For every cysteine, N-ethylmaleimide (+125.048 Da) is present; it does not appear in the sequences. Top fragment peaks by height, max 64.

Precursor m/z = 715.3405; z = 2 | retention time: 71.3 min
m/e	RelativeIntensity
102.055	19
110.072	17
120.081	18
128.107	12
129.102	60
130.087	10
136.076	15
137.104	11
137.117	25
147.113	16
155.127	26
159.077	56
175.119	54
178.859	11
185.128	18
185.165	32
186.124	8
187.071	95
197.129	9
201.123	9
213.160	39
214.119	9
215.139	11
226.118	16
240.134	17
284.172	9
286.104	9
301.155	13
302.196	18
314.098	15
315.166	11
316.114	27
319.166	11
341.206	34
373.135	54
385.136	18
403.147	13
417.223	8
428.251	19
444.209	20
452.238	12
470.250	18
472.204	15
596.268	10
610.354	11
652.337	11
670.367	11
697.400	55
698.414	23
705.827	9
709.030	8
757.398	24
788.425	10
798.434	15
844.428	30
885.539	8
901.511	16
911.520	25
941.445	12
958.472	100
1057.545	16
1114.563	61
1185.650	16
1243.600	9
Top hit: DAEGVNSSSIEWK(+8.01) [99%]
Formula: C54[13C]6H92N14[15N]2O24
Calculated mass: 1428.6612 Da
Bond coverage: 10 of 12
Source protein: Periodic tryptophan protein 1 homolog (nclb, A1Z8D0)
Protein positions: 309-321
Species: Drosophila melanogaster
Measured neutral mass: 1428.666 Da
Explained peaks:
ion	m/z
imm E	102.055
y1-H2O	137.117
y1	155.127
a2	159.077
VN-CO internal	186.124
b2	187.071
SI internal	201.123
VN internal	214.119
b3	316.114
y2	341.206
b4	373.135
a5	444.209
y3-H2O	452.238
y3	470.250
b5	472.204
y5	670.367
y6	757.398
y7	844.428
y8-NH3	941.445
y8	958.472
y9	1057.545
y10	1114.563
y11	1243.600

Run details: The origin of the sample is Drosophila melanogaster. For digestion, trypsin was used. These are HCD spectra acquired on Q Exactive Plus.